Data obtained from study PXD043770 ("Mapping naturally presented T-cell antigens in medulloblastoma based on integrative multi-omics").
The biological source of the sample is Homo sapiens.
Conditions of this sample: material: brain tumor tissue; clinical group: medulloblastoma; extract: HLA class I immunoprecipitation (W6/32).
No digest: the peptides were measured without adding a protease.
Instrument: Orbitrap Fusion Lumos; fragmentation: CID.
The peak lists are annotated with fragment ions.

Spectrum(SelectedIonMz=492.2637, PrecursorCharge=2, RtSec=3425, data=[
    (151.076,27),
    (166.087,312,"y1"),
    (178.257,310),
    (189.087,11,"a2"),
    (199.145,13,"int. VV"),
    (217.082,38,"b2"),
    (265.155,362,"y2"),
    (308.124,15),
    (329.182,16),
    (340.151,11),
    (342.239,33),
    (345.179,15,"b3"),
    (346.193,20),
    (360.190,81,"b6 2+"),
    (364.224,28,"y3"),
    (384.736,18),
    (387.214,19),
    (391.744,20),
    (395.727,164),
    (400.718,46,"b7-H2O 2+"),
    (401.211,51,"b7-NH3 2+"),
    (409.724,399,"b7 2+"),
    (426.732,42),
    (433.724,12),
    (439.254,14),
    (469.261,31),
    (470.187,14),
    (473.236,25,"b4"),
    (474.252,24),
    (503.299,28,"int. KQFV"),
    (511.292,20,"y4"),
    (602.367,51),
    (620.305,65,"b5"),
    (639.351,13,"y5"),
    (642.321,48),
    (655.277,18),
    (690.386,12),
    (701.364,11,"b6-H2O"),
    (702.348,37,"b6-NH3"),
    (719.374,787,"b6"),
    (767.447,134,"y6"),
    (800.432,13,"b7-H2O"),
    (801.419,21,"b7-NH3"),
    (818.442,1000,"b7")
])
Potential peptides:
* SEKQFVVF [very high]
PTMs: none; Precursor mass error: +0.5 ppm; Intensity explained: 79%; Bond coverage: 6 of 7; Neutral mass: 982.513 Da